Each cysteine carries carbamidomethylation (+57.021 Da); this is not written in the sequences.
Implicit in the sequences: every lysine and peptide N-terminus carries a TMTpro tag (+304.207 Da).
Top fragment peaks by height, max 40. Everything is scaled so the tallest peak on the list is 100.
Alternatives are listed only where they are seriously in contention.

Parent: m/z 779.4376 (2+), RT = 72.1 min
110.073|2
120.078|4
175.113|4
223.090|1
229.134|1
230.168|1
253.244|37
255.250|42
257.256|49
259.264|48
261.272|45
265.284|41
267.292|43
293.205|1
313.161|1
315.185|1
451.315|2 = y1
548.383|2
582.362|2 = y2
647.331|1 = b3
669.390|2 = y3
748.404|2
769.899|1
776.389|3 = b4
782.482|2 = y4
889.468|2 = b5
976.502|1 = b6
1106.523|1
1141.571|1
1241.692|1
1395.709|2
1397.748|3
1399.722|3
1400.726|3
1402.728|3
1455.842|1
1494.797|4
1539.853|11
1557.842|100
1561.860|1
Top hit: NNNELSMK 0.90
PTMs: only the fixed ones; Molecular formula: C53[13C]14H114N14[15N]4O21S; Calculated mass: 1556.8478 Da; Bond coverage: 5 of 7; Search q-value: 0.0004; Protein match: Peroxidasin (Pxdn, G3HBI1); Organism: Cricetulus griseus; Observed mass: 1556.861 Da; Residues the ladder does not order: N1-N3

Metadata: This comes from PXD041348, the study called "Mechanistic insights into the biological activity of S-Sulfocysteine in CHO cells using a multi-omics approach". This sample is of Cricetulus griseus origin. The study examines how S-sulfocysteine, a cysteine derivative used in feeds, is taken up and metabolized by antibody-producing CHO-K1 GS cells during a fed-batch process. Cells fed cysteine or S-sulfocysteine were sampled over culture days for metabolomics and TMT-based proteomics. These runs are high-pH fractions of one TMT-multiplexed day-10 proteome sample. Experimental condition: run type: fraction series; strain: CHO-K1 GS; material: cells; extract: tryptic peptides, high pH reversed-phase fraction; fraction: fraction 2. Proteins were proteolysed with trypsin. Tandem mass spectra were obtained on timsTOF Pro.